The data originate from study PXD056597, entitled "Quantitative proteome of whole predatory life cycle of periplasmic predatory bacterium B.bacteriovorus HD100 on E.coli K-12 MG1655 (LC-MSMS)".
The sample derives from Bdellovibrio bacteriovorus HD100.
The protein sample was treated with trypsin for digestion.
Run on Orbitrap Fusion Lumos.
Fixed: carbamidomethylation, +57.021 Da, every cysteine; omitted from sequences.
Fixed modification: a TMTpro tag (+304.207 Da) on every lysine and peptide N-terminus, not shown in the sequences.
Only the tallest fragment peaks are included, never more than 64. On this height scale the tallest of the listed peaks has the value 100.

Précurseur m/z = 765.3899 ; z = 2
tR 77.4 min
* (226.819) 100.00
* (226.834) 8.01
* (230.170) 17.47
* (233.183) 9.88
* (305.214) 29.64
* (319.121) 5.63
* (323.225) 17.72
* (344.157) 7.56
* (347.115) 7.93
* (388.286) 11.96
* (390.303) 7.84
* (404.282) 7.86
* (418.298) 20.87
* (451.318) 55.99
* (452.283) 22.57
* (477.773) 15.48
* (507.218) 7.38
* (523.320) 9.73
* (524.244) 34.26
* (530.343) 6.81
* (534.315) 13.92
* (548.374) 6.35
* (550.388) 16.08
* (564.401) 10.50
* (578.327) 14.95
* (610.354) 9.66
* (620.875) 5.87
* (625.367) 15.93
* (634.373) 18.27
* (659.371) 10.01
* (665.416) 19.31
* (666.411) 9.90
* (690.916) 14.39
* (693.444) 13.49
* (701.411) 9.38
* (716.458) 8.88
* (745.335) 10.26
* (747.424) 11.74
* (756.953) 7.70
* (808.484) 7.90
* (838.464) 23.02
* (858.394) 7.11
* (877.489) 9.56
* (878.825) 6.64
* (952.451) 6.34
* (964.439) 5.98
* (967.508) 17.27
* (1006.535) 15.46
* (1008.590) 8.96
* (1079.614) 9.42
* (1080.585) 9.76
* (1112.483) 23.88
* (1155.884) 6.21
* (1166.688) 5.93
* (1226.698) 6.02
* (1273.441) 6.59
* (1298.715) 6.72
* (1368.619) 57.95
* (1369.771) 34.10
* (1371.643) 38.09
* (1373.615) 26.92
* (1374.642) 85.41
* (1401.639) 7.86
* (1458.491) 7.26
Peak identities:
- 305.21: whole tag
- 344.16: y3-NH3
- 390.30: a1
- 418.30: b1
- 507.22: y4-NH3
- 524.24: y4
- 578.33: b2
- 877.49: b4
- 952.45: y7
- 1006.54: b5
- 1112.48: y8
Shortlist:
1. ICWLEYGER | strong, 90%
Mods: only the fixed ones
Elemental formula: C63[13C]7H105N15[15N]2O19S
Precursor error: -1.1 ppm
Intensity explained: 17%
Bond coverage: 4 of 8
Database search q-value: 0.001
Organism: Bdellovibrio bacteriovorus
Neutral mass: 1528.765 Da
Likely co-fragmented peptide: FASLDELK (2+, m/z 765.95): y1 451.32, b2 523.32, y2 564.40, b3 610.35, y3 693.44, b5 838.46, b6 967.51, y6 1008.59, b7 1080.59